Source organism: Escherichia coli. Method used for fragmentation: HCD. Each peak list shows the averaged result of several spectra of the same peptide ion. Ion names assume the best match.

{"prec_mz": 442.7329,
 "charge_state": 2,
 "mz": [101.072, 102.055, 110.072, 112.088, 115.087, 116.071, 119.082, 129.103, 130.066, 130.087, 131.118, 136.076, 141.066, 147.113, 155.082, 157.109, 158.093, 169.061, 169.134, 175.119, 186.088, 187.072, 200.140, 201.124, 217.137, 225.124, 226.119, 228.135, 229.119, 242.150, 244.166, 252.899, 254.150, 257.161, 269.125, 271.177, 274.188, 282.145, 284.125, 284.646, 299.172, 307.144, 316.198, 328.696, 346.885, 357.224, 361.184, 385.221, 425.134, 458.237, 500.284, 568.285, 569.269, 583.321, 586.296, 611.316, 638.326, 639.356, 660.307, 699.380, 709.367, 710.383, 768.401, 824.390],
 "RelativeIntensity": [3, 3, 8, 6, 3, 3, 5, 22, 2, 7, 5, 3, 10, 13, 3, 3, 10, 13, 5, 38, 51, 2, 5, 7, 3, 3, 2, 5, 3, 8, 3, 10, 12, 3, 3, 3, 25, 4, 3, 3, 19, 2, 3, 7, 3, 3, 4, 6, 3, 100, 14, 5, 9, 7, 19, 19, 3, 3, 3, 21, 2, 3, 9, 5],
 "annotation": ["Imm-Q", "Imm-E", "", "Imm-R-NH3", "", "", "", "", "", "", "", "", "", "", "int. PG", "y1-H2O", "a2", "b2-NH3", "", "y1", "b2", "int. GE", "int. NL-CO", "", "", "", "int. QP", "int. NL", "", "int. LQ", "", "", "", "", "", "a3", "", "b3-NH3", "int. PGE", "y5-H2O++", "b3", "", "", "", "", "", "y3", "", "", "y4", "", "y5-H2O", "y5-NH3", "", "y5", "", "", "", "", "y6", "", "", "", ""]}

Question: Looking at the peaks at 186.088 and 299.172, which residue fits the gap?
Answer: The observed gap, 113.084, agrees with the residue mass of leucine or isoleucine (L/I), 113.084.

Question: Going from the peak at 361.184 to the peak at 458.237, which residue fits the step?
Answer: A gap of 97.053 fits proline (P), residue mass 97.053.

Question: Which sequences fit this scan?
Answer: ANLQPGER
Match confidence: secure, 99%

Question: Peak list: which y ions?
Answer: y1, y3, y4, y5 and y6.